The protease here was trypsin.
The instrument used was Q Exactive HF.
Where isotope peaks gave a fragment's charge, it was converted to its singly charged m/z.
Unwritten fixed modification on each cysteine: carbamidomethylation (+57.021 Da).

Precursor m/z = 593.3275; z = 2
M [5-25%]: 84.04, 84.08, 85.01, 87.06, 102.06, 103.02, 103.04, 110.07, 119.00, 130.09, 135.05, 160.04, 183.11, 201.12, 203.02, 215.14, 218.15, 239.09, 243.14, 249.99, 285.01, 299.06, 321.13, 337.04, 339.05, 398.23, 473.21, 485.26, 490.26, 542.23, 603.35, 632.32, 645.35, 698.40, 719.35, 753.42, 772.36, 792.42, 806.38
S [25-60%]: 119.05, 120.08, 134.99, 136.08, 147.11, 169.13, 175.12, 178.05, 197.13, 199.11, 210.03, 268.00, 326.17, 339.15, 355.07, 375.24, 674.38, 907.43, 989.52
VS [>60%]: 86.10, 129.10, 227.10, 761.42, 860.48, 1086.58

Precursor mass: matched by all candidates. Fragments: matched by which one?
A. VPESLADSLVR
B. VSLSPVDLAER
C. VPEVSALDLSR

Candidate C. For the b and y ions, the match counts are 6 for A, 2 for B and 11 for C.

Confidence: 99%
Fragment annotation: [(175.12, "y1"), (375.24, "y3"), (490.26, "y4"), (603.35, "y5"), (674.38, "y6"), (761.42, "y7"), (860.48, "y8"), (989.52, "y9"), (1086.58, "y10"), (197.13, "b2"), (326.17, "b3"), (169.13, "a2"), (84.04, "imm E-H2O"), (86.10, "imm L/I"), (102.06, "imm E")]